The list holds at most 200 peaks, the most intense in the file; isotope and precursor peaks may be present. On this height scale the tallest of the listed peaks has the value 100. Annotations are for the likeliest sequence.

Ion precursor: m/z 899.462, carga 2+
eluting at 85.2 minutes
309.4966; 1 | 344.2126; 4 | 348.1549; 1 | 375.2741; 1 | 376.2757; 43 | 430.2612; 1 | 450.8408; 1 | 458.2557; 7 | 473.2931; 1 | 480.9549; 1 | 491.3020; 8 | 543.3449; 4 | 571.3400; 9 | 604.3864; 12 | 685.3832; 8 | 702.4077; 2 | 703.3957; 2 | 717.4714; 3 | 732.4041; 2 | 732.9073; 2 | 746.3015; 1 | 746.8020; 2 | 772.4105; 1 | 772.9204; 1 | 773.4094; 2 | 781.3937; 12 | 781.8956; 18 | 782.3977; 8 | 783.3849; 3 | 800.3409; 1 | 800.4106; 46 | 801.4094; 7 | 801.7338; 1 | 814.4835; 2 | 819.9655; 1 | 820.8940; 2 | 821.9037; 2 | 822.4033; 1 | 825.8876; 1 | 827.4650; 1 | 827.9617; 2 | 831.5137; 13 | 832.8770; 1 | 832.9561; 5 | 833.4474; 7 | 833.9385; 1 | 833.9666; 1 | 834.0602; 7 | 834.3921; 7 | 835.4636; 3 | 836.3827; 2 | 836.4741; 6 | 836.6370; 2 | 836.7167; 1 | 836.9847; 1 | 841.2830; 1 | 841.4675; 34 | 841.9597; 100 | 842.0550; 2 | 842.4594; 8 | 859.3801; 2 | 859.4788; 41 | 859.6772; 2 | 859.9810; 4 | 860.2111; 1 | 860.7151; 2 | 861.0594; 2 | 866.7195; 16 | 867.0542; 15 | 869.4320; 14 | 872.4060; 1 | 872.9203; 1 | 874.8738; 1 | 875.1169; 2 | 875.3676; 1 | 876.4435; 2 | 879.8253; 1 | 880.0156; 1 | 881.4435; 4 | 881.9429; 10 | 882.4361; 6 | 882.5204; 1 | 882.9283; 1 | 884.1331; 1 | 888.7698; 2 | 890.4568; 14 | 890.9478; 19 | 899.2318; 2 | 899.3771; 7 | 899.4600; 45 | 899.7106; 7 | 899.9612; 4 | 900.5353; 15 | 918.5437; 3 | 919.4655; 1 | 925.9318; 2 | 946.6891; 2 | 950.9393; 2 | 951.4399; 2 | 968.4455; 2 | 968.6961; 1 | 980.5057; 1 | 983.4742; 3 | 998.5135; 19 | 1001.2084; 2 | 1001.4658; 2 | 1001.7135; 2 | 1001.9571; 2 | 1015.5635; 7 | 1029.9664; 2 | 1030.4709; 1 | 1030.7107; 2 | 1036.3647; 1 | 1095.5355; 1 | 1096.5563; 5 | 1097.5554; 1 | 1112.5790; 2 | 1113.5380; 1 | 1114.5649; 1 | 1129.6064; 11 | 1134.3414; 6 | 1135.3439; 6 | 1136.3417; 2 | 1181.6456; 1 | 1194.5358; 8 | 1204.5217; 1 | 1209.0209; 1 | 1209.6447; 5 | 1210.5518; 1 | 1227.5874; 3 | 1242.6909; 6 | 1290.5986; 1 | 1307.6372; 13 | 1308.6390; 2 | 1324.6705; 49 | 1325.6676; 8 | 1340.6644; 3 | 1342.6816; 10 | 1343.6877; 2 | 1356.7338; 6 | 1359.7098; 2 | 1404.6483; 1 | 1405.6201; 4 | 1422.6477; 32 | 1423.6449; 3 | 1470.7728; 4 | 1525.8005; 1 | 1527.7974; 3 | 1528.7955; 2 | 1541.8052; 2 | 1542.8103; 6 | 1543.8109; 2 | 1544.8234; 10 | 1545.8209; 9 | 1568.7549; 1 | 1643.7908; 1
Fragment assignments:
mz,ion
376.2757,y1
491.3020,y2
604.3864,y3
717.4714,y4
831.5137,y5
998.5135,y6
1113.5380,y7
1227.5874,y8
1340.6644,y9
344.2126,b1
458.2557,b2
571.3400,b3
685.3832,b4
800.4106,b5
1194.5358,b8
1422.6477,b10
473.2931,y2-H2O
814.4835,y5-NH3
980.5057,y6-H2O
1015.5635,y7-H3PO4
1095.5355,y7-H2O
1129.6064,y8-H3PO4
1210.5518,y8-NH3
1242.6909,y9-H3PO4
1356.7338,y10-H3PO4
783.3849,b5-NH3
869.4320,b6-H3PO4
983.4742,b7-H3PO4
1096.5563,b8-H3PO4
1209.6447,b9-H3PO4
1290.5986,b9-NH3
1324.6705,b10-H3PO4
1404.6483,b10-H2O
1405.6201,b10-NH3
430.2612,a2
543.3449,a3
772.4105,a5
890.4568,precursor-H2O(2+)
890.9478,precursor-NH3(2+)
899.4600,precursor(2+)
801.4094,b5 isotope
899.9612,precursor(2+) isotope
1097.5554,b8-H3PO4 isotope
1325.6676,b10-H3PO4 isotope
1423.6449,b10 isotope
Shortlist:
* [+229.1629]-NNLNDS[+79.9663]NILDK[+229.1629]: confident
Calculated monoisotopic mass: 1796.9075 Da; Bonds covered: 10 of 10; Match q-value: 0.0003; Taxon: Plasmodium falciparum; Precursor neutral mass: 1796.909 Da; Order taken from the database: none

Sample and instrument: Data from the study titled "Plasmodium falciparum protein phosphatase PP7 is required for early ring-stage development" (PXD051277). The analysed material came from Plasmodium falciparum 3D7. Sample details: strain: 3D7 DiCre PP7-HA:loxP; material: schizonts (saponin-lysed parasite pellet); medium: RPMI 1640 with Albumax II in human erythrocytes; extract: SMOAC phosphopeptide enrichment, basic reversed-phase fractionation; tmt channels: vehicle (DMSO) vs rapamycin-induced PP7 disruption, 5 each; fraction: fraction 4. Protease: trypsin. Spectra were recorded on Orbitrap Eclipse using CID fragmentation.